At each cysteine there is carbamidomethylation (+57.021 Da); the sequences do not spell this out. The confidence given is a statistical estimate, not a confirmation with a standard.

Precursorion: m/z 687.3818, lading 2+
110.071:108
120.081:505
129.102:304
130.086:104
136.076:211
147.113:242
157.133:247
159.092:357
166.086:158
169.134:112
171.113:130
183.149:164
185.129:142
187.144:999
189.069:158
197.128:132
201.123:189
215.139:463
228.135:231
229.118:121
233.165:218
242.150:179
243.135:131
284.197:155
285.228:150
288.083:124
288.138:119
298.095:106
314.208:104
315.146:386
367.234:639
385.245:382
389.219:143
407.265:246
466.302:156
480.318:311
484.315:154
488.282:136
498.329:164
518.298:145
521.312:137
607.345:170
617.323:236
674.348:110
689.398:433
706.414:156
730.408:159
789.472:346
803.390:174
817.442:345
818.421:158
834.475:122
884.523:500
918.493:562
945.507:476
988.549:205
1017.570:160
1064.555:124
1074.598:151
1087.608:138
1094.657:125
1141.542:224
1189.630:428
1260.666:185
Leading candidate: LAN[+0.9840]GDIVEILTSK (probable, 85%); alternatively something unlisted (outside chance, 15%)
Mods: deamidation on N3 | Calculated monoisotopic mass: 1372.7450 Da | Precursor error: +3.0 ppm | Matched intensity: 14% | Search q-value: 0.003
Labelled peaks:
mz,ion
147.113,y1
789.472,y7
1074.598,y10
1189.630,y11
1260.666,y12
185.129,b2
129.102,y1-H2O
130.086,y1-NH3
157.133,a2

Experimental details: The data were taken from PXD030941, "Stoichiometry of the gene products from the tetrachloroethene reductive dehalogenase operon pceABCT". enzyme=trypsin. The instrument was Orbitrap Exploris 480.